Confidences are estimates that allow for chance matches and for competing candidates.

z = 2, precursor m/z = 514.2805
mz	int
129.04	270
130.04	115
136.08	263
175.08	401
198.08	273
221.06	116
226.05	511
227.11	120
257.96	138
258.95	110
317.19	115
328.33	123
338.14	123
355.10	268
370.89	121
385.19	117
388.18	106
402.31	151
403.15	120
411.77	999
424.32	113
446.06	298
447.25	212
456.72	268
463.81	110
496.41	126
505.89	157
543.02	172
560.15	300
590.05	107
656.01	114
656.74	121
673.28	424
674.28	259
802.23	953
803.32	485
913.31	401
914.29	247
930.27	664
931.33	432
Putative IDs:
  QPQNGDLKK (likely, 65%)
Annotation:
y1-H2O	129.04
a2	198.08
b2	226.05
y3	388.18
y5	560.15
y7	802.23
y7 M+1	803.32

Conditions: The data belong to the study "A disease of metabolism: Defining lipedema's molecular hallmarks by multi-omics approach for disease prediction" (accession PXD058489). Source organism: Homo sapiens. Digestion protease: trypsin. The mass spectrometer was Orbitrap Fusion Lumos. Low-resolution MS/MS; allow 0.5 m/z on fragment masses.